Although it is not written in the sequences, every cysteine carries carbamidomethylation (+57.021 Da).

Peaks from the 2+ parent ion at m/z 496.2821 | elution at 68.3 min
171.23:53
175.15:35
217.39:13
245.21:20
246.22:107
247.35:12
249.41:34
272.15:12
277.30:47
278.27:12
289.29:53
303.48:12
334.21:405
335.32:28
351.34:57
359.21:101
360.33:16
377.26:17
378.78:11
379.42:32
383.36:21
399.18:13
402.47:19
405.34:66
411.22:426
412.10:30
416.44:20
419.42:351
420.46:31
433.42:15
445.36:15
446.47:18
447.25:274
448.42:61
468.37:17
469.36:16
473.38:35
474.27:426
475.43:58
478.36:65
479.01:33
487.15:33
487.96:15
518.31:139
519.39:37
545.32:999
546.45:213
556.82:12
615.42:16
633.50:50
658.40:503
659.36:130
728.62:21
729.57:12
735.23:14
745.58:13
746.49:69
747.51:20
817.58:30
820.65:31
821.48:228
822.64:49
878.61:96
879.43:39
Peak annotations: 175.15: y1 +R; 246.22: y2 +A; 359.21: y3 +I; 474.27: y4 +D; 545.32: y5 +A; 658.40: y6 +L; 821.48: y7 +Y; 411.22: y7^2; 878.61: y8 +G; 171.23: b2 +LG; 334.21: b3 +Y; 447.25: b4 +L; 518.31: b5 +A; 746.49: b7 +DI; 817.58: b8 +A; 360.33: y3 iso1; 448.42: b4 iso1; 475.43: y4 iso1; 519.39: b5 iso1; 546.45: y5 iso1; 659.36: y6 iso1; 747.51: b7 iso1; 822.64: y7 iso1; 879.43: y8 iso1
Suggested sequence: LGYLADIAR 99%
Share of listed intensity explained: 77%
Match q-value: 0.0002
Protein: ATP synthase subunit delta (atpH, Q1CWT4)
Species: Myxococcus xanthus
Precursor neutral mass: 990.550 Da
Order not shown by the fragments: none

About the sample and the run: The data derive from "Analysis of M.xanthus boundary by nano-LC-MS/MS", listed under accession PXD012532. The material is from Myxococcus xanthus DK 1622. The peptides come from proteins digested with trypsin. Instrument: LTQ Orbitrap Velos, CID. The fragment scans are low resolution (about ±0.5 m/z).